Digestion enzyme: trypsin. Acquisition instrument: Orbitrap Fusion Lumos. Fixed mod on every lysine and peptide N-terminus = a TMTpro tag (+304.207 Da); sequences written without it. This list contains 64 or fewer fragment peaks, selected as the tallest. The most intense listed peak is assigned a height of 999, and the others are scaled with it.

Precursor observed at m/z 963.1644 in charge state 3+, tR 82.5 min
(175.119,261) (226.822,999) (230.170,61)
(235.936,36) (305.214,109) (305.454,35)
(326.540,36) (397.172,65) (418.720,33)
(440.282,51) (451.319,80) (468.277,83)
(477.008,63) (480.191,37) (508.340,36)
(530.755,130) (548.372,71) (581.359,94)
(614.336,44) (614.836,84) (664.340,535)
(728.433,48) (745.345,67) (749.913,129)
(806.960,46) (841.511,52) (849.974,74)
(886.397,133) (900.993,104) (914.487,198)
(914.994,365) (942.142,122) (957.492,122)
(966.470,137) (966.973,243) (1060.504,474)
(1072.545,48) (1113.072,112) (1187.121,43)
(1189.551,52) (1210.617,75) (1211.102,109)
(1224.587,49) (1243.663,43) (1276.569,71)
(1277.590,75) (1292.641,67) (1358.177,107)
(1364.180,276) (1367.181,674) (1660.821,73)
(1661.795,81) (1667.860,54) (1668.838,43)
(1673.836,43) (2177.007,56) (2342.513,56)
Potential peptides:
1) YLFIDRDGTLISEPPSDFQVDR (99%)
Calculated mass: 2886.4724 Da; Mass error: -0.4 ppm; Matched intensity: 47%; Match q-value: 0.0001; Observed mass: 2886.471 Da; Stretches of unproven order: R6-D7, G8-L10, P14-D17, F18-D21
Fragment ions: 175.119 y(1) | 305.214 cleaved tag | 397.172 internal-PPSD | 440.282 a(1) | 468.277 b(1) | 530.755 y(9)++ | 581.359 b(2) | 614.336 b(7)++ | 664.340 y(5) | 728.433 b(3) | 749.913 b(10)++ | 841.511 b(4) | 849.974 b(12)++ | 914.487 b(13)++ | 914.994 b(13)++ isotope | 957.492 p-NH3+++ | 966.470 y(17)++ | 966.973 y(17)++ isotope | 1060.504 y(9) | 1189.551 y(10) | 1210.617 y(21)++ | 1276.569 y(11) | 1660.821 y(15)